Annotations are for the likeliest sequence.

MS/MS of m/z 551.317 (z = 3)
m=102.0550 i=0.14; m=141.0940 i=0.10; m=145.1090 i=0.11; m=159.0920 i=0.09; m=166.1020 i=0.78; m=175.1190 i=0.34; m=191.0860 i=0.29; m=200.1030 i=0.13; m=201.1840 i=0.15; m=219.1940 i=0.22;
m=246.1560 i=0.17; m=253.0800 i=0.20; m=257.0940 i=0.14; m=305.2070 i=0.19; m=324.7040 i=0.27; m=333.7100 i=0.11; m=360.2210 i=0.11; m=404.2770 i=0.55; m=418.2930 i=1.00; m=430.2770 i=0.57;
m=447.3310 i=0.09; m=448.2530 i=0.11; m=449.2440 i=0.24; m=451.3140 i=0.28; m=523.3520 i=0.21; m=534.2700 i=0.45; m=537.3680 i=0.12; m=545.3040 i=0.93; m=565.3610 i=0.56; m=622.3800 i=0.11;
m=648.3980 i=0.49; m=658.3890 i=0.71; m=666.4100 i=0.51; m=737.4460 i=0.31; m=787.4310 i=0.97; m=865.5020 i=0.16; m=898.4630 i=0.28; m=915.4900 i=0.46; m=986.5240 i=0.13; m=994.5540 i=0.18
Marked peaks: 175.12 y1; 246.16 y2; 430.28 y4; 545.30 y5; 658.39 y6; 787.43 y7; 915.49 y8; 986.52 y9; 418.29 b1; 565.36 b2; 666.41 b3; 737.45 b4; 865.50 b5; 994.55 b6; 898.46 y8-NH3; 449.24 y8-H2O^2; 648.40 b3-H2O; 537.37 a2; 200.10 AQ internal; 102.06 Imm-E
Candidates:
1) [iTRAQ8plex]-LFTAQEIDALAR	almost certain
Share of listed intensity explained: 65%
Cleavages seen: 10 of 11
Protein's organism: Phaeodactylum tricornutum
Neutral mass: 1650.929 Da
Residues whose order the peaks leave open: A9-L10

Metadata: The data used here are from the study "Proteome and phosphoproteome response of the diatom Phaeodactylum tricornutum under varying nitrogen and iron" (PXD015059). Organism of origin: Phaeodactylum tricornutum. Conditions of this sample: material: cells. The proteins underwent trypsin digestion. Mass spectrometer used: LTQ Orbitrap Velos.